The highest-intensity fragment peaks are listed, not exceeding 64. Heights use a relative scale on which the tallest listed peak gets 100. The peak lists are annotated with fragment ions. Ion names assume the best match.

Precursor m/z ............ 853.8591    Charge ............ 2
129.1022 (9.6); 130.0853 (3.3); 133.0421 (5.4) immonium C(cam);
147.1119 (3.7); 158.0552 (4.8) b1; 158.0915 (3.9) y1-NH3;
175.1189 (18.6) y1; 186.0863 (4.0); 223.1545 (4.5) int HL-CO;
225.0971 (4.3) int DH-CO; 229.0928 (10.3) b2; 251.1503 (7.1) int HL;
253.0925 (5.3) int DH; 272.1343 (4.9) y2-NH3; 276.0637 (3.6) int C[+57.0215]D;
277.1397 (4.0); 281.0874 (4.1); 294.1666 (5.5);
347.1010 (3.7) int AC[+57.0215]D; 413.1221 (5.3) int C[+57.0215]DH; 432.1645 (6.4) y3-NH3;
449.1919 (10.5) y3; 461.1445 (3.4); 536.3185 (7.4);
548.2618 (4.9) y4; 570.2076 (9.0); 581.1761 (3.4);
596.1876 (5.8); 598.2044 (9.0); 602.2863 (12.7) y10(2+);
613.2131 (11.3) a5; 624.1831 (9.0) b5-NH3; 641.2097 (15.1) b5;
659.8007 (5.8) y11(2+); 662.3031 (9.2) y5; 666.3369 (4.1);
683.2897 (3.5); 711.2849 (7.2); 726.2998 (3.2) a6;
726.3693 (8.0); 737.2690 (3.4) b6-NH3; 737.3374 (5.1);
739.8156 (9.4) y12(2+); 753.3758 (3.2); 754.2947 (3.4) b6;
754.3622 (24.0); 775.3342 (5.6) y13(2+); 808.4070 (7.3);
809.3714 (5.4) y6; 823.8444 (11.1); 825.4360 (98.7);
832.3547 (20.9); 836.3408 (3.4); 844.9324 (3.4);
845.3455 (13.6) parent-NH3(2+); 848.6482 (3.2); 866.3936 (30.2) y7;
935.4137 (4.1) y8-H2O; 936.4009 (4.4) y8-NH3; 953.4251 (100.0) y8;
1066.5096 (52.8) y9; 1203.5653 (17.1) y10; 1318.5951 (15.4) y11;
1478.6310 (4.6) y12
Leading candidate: [+43.0058]-NAC[+57.0215]DHLSGFNVC[+57.0215]NR (prob. 0.99)
Molecular formula: C67H103N25O24S2
Theoretical neutral mass: 1705.7049 Da
Precursor error: -0.7 ppm
Bonds covered: 12 of 13
Protein: Splicing factor 3B subunit 6 (SF3B6, Q9Y3B4)
Protein's organism: Homo sapiens
Observed mass: 1705.704 Da

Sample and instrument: The specimen is from Homo sapiens. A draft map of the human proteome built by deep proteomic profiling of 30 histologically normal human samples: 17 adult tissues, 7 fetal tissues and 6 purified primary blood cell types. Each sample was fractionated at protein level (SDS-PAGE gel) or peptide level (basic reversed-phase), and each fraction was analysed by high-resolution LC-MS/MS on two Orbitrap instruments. Digested with trypsin. Ion dissociation was performed by HCD.